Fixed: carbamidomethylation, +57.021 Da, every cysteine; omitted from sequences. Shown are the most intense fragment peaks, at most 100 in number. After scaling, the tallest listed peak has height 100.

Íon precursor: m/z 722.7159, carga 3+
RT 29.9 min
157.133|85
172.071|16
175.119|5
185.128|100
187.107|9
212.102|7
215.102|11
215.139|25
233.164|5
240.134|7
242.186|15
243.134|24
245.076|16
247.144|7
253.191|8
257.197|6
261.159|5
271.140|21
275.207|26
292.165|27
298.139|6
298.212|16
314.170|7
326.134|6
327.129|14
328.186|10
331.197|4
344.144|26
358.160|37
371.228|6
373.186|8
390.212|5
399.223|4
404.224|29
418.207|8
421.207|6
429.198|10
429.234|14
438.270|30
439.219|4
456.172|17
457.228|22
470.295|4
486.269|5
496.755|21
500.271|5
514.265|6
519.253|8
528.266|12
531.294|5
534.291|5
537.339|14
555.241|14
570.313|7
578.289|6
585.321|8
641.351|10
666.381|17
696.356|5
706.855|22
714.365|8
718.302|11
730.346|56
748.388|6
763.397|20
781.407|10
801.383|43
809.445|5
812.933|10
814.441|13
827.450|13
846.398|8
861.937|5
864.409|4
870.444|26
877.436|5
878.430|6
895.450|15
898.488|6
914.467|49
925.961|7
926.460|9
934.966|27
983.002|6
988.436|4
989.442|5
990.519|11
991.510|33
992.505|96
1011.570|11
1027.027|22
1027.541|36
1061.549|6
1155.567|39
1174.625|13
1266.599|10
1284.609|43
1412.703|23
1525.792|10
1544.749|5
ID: LALEDVLKEYPNDEVYKK 99%
Modifications: none
Formula: C99H156N22O32
Calculated mass: 2165.1256 Da
Mass error: +0.1 ppm
Intensity explained: 70%
Bonds covered: 16 of 17
Protein match: Extracellular solute-binding protein family 3 (Cthe_2789, A3DJ59)
Position in protein: 336-353
Species: Acetivibrio thermocellus
Observed mass: 2165.126 Da
Residues whose order the peaks leave open: none
Peaks accounted for: y2 +KK = 275.207, y3 +Y = 438.270, y4 +V = 537.339, y5 +E = 666.381, y6 +D = 781.407, y7 +N = 895.450, y8 +P = 992.505, y8^2 = 496.755, y9 +Y = 1155.567, y9^2 = 578.289, y10 +E = 1284.609, y11 +K = 1412.703, y11^2 = 706.855, y12 +L = 1525.792, y12^2 = 763.397, y13^2 +V = 812.933, y14^2 +D = 870.444, y15^2 +E = 934.966, y16^2 +L = 991.510, y17^2 +A = 1027.027, b2 +LA = 185.128, b3 +L = 298.212, b6 +EDV = 641.351, b9 +LKE = 1011.570, b10 +Y = 1174.625, y2-H2O = 257.197, y7-H2O = 877.436, y7-NH3 = 878.430, y7-H2O^2 = 439.219, y10-H2O = 1266.599, y14-NH3^2 = 861.937, y15-H2O^2 = 925.961, y15-NH3^2 = 926.460, y16-NH3^2 = 983.002, a2 = 157.133, DV-CO internal = 187.107, PN internal = 212.102, DV internal = 215.102, LE-CO internal = 215.139, LK internal = 242.186, LE internal = 243.134, ED internal = 245.076, YK internal = 292.165, ALE internal = 314.170, EDV-H2O internal = 326.134, PND internal = 327.129, DVL internal = 328.186, EDV internal = 344.144, LED internal = 358.160, LKE internal = 371.228, KEY internal = 421.207, ALED internal = 429.198, PNDE internal = 456.172, LEDV internal = 457.228, VLKE internal = 470.295, LKEY internal = 534.291, PNDEV internal = 555.241, PNDEVY internal = 718.302
Likely co-fragmented peptide: GNVFILAPNDGTAR, 2+, precursor 722.89. Ions: b2 = 172.071, y1 = 175.119, b3 = 271.140, y4 = 404.224, b4 = 418.207, y5 = 519.253, b5 = 531.294, y7 = 730.346, y8 = 801.383, y9 = 914.467

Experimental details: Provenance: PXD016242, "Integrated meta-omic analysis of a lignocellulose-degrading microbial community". Conditions of this sample: organism: SEM1b microbial consortium (Ruminiclostridium thermocellum, Coprothermobacter proteolyticus, Methanothermobacter thermautotrophicus and others); material: cells from culture; medium: spruce cellulose medium; time: 13 h. Protease for the digest: trypsin. The peptide ions were fragmented by HCD; the mass spectrometer was Q Exactive.